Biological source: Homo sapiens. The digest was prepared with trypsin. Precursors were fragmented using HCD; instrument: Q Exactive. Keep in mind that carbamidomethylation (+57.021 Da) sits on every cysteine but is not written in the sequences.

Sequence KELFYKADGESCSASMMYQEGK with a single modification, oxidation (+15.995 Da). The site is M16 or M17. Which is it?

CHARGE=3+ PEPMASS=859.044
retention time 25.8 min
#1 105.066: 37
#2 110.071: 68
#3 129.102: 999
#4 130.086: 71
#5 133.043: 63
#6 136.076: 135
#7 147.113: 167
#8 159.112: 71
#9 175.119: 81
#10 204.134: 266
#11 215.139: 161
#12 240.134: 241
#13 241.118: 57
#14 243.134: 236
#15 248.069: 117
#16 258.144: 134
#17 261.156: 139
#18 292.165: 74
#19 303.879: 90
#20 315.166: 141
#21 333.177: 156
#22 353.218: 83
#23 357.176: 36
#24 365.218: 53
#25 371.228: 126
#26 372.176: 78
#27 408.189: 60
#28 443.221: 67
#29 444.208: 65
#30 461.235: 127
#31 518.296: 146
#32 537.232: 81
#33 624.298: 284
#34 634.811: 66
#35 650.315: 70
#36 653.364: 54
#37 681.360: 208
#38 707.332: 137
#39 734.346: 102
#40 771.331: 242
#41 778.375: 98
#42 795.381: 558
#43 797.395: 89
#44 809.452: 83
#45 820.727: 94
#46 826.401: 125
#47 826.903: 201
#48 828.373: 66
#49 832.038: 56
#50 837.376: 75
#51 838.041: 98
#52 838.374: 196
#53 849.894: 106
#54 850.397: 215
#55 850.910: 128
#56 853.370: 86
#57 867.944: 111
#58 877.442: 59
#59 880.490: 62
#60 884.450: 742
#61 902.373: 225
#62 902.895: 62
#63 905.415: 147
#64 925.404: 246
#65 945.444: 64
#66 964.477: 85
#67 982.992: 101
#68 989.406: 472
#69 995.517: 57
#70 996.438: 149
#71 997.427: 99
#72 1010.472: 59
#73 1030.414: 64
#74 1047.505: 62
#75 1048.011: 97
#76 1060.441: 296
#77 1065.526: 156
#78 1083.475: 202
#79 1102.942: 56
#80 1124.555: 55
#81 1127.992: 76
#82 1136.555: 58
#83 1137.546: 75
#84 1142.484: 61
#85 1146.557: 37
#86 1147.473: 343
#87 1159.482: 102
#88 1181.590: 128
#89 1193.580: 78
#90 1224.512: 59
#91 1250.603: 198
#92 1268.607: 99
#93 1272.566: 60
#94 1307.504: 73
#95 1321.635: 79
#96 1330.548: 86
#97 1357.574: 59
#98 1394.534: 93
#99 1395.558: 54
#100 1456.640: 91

KELFYKADGESCSASMM[Oxidation]YQEGK, with M17 as the site. Ion(s) y6 at 771.331 and b16^2 at 902.895: match for M17, no match for M16.

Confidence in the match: 98%
Matched peaks: y1-H2O 129.10, y8 989.41, y10 1147.47, y9 1060.44, y5 624.30, y2 204.13, y8-CH4SO 925.40, y6 771.33, b2-H2O 240.13, y7 902.37, b5 681.36, y10-CH4SO 1083.48, b11-H2O 1250.60, y7-CH4SO 838.37, y1 147.11, y3 333.18, y9-CH4SO 996.44, b4 518.30, y3-H2O 315.17, y6-CH4SO 707.33, imm. Y 136.08, b2 258.14, b10 1181.59, y4 461.24, b3 371.23, y20^2 1159.48, b11 1268.61, y12 1394.53, p-NH3^3 853.37, b3-H2O 353.22, b6 809.45, b15^2 837.38, y11 1307.50, y1-NH3 130.09, y4-H2O 443.22, b11^2 634.81, b15-H2O^2 828.37, y4-NH3 444.21, imm. C(cam) 133.04, b7 880.49, b16^2 902.90, b2-NH3 241.12, b8 995.52, y19^2 1102.94, a5 653.36